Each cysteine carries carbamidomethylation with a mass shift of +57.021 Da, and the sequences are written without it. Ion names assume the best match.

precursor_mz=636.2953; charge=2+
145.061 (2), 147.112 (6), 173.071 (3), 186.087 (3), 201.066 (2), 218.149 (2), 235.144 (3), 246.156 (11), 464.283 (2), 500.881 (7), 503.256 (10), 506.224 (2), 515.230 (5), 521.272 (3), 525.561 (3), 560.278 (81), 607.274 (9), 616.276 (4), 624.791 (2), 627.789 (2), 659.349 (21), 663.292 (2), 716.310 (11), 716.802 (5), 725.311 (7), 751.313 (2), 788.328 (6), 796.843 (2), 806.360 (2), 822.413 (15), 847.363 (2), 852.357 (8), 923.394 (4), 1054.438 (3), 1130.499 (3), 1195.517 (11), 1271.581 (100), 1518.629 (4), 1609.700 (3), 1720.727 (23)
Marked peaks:
mz,ion
147.112,y1
218.149,y2
923.394,b7
1054.438,b8
627.789,parent-NH3++
1271.581,parent
Proposed peptide: RWSDSYQMAK (good)
Theoretical neutral mass: 1270.5765 Da; Matched intensity: 30%; Bonds covered: 3 of 9; Neutral mass: 1270.576 Da; Order not shown by the fragments: R1-Q7

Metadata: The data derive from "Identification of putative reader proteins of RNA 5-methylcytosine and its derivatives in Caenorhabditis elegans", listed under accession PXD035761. Sample from Caenorhabditis elegans. The sample: material: whole worm lysate, RNA bait pulldown; time: gravid adult; medium: NGM plates with E. coli HB101. The protease used was trypsin. What were the spectra measured on? Q Exactive. Fragment m/z values are singly charged equivalents where a charge could be assigned, and as recorded otherwise.